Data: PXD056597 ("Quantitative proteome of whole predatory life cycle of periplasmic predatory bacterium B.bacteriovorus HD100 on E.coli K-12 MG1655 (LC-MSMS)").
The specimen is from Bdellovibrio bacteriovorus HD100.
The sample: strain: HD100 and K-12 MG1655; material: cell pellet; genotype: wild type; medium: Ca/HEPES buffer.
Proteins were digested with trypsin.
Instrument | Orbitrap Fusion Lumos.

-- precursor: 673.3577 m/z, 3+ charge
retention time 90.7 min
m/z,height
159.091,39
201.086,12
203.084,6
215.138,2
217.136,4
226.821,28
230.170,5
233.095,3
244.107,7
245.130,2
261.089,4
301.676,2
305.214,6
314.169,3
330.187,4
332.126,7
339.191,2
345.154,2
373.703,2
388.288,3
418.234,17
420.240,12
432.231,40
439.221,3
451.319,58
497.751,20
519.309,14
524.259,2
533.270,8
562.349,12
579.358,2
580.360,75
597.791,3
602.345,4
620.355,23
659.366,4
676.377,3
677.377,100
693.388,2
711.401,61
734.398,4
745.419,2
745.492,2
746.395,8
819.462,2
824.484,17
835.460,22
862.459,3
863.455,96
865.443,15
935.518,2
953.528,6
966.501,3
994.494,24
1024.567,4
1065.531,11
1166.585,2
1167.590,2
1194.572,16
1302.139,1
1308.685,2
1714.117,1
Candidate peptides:
  (tmtpro)-DVTGWMAELMEK(tmtpro)	99%
Elemental formula: C77[13C]14H146N16[15N]4O26S2
Calculated mass: 2017.0510 Da
Intensity explained: 78%
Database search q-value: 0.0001
Protein match: ADP-L-glycero-D-manno-heptose-6-epimerase (rfaD, Q6MHK5)
Location: 222-233
Taxon: Bdellovibrio bacteriovorus
Observed mass: 2017.051 Da
Peaks accounted for:
b4 677.377
b5 863.455
y2 580.360
y3 711.401
y1 451.319
immonium W 159.091
b6 994.494
b3 620.355
a5 835.460
y4 824.484
b8 1194.572
b2 519.309
b1 420.240
y2-H2O 562.349
internal AE 201.086
b7 1065.531
internal MAE 332.126
internal GW 244.107
y5 953.528
whole tag 305.214
internal MA 203.084
y6 1024.567
internal LM-CO 217.136
b4-H2O 659.366
internal ME 261.089
b3-H2O 602.345
a6 966.501
internal AEL 314.169
internal ME-CO 233.095
internal LM 245.130
internal TGW 345.154
y5-H2O 935.518
y3-H2O 693.388
a8+i 1167.590
a8 1166.585